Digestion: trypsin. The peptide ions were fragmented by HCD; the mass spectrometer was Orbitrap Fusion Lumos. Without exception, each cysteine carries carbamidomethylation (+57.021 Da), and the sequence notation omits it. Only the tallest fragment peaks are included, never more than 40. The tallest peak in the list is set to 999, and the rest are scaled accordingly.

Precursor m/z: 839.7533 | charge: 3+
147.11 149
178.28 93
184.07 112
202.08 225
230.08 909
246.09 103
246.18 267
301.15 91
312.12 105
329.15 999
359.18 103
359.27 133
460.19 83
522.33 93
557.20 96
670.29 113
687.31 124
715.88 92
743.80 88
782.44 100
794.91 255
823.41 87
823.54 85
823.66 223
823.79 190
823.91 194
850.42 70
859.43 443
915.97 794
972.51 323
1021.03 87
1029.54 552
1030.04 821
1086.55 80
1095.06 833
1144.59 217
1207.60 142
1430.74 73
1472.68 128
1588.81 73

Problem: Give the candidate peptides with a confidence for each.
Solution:
* NDVMNLLESAGFSRSNPYYIVK (confidence 99%)

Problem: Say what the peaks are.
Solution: 147.11: y1; 246.18: y2; 359.27: y3; 522.33: y4; 782.44: y6; 1430.74: y12; 715.88: y12++; 1588.81: y14; 794.91: y14++; 859.43: y15++; 915.97: y16++; 972.51: y17++; 1029.54: y18++; 1095.06: y19++; 1144.59: y20++; 230.08: b2; 329.15: b3; 460.19: b4; 687.31: b6; 1021.03: y18-NH3++; 1086.55: y19-NH3++; 312.12: b3-NH3; 557.20: b5-NH3; 670.29: b6-NH3; 202.08: a2; 301.15: a3; 246.09: int MN; 359.18: int MNL; 1030.04: y18++ 13C

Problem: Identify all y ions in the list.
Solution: y1, y2, y3, y4, y6, y12, y14, y15, y16, y17, y18, y19 and y20.

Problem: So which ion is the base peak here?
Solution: Peak at m/z 329.15, assigned b3: the first 3 residues (NDV), charge 1+.